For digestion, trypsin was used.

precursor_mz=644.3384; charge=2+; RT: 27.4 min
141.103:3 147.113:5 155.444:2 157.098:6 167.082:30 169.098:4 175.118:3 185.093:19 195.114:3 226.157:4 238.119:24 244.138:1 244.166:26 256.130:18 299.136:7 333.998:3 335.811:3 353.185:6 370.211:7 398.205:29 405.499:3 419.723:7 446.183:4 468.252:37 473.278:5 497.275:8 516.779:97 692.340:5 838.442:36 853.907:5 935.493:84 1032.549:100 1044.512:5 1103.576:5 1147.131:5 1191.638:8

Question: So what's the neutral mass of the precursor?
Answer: From (m/z − 1.00728) × 2 we get 1286.662 Da.

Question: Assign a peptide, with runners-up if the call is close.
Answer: PSAPPPHSATTPK
Probability: 99%
Other candidates: none

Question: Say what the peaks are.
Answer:
ion	m/z
int AP-CO	141.10
y1	147.11
a2	157.10
b2-H2O	167.08
int AP	169.10
b2	185.09
int PP	195.11
y2-H2O	226.16
b3-H2O	238.12
y2	244.17
b3	256.13
b4	353.19
y8++	419.72
y9++	468.25
y10++	516.78
y8	838.44
y9	935.49
y10	1032.55
b11	1044.51
y11	1103.58

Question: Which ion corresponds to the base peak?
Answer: You are looking at y10 at m/z 1032.549, which corresponds to the last 10 residues (PPPHSATTPK), charge 1+.

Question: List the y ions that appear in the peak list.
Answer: y1, y2, y8, y9, y10 and y11.